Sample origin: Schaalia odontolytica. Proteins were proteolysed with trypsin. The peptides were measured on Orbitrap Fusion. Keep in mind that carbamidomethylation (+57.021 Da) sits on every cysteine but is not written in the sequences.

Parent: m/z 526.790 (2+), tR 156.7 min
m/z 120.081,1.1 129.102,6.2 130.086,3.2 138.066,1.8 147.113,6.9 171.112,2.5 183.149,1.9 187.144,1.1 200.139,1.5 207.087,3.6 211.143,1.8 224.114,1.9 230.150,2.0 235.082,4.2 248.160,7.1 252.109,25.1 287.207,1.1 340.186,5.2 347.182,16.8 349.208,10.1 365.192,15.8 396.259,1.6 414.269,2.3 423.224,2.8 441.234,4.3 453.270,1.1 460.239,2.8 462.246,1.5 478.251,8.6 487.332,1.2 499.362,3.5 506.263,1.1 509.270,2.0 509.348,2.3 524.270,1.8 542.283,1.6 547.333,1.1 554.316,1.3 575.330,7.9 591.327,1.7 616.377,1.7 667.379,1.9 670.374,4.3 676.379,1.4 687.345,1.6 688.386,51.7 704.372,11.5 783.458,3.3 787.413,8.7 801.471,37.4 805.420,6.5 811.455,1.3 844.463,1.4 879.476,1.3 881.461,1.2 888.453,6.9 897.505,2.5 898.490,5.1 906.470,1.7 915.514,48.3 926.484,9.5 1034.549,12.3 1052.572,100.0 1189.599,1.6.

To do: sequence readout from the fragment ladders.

The precursor is at m/z 526.790, its charge is 2+, and its neutral mass is 1051.565 Da.

We read the y series from the C-terminus, starting from water plus a proton (19.018):
y1 147.113: +128.095 = K
y2 248.160: +101.047 = T
y3 349.208: +101.048 = T
y4 478.251: +129.043 = E
y6 688.386: +210.135 = a gap, perhaps L/I + P
y7 801.471: +113.085 = L/I
y8 915.514: +114.043 = N
MH+ minus the last y ion: 137.06 = H

From the N-terminus, the b series, with one proton (1.007) as its origin:
b2 252.109: +251.102 = a gap, perhaps H + N
b3 365.192: +113.083 = L/I
b4 462.246: +97.054 = P
b5 575.330: +113.084 = L/I
b6 704.372: +129.042 = E
b7 805.420: +101.048 = T
b8 906.470: +101.050 = T
Mass difference, last b ion to MH+ minus H2O: 128.09 = K

Match = HNLPIETTK, mass (calc.) = 1051.566 Da. These steps cannot tell L from I.

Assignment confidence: very high
Peak labels:
- 129.102: y1-H2O
- 130.086: y1-NH3
- 147.113: y1
- 183.149: internal-LP-CO
- 211.143: internal-LP
- 224.114: a2
- 230.150: y2-H2O
- 235.082: b2-NH3
- 248.160: y2
- 252.109: b2
- 340.186: internal-PIE
- 347.182: b3-H2O
- 349.208: y3
- 365.192: b3
- 441.234: internal-PIET
- 453.270: internal-LPIE
- 460.239: y4-H2O
- 462.246: b4
- 478.251: y4
- 542.283: internal-PIETT
- 547.333: a5
- 575.330: b5
- 670.374: y6-H2O
- 676.379: a6
- 687.345: b6-NH3
- 688.386: y6
- 704.372: b6
- 783.458: y7-H2O
- 787.413: b7-H2O
- 801.471: y7
- 805.420: b7
- 888.453: b8-H2O
- 897.505: y8-H2O
- 898.490: y8-NH3
- 906.470: b8
- 915.514: y8
- 1052.572: precursor